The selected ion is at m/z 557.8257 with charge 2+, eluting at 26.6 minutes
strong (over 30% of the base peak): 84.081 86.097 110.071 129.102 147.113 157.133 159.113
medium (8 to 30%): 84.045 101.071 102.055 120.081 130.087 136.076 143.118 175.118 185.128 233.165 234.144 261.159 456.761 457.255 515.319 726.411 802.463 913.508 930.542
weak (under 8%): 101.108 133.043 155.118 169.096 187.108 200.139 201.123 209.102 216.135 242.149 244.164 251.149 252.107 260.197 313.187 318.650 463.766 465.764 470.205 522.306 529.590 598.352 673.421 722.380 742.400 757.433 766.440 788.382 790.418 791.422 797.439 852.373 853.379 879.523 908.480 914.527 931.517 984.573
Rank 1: ALQEADKVLK
Conf.: high, 99%
Molecular formula: C49H87N13O16
Calculated mass: 1113.6394 Da
Precursor error: -2.3 ppm
Explained intensity: 55%
Bond coverage: 6 of 9
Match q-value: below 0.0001
From protein: N-terminal acetyltransferase B complex subunit MDM20 homolog (A0A7M7LJT1)
Position in protein: 33-42
Taxon: Nasonia vitripennis
Measured neutral mass: 1113.637 Da
Stretches of unproven order: A5-V8
Identified fragments: imm E-H2O at 84.05, imm K-NH3 at 84.08, imm L/I at 86.10, imm Q at 101.07, imm K at 101.11, imm E at 102.06, y(1)-H2O at 129.10, y(1)-NH3 at 130.09, y(1) at 147.11, a(2) at 157.13, b(2) at 185.13, y(2) at 260.20, b(3) at 313.19, y(8)-H2O^2 at 456.76, y(8)-NH3^2 at 457.26, y(8)^2 at 465.76, y(9)^2 at 522.31, y(6) at 673.42, y(7) at 802.46, y(8)-NH3 at 913.51
Probably co-isolated: KAGVLEPAISK (2+), giving b(2) at 200.14, y(2) at 234.14, y(5) at 515.32, b(6) at 598.35, b(8) at 766.44, b(9) at 879.52, y(10) at 984.57

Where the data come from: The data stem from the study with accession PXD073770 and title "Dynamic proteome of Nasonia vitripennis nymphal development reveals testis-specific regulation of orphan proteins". Sample origin: Nasonia vitripennis. The protease here was trypsin. Instrument of acquisition: Q Exactive HF.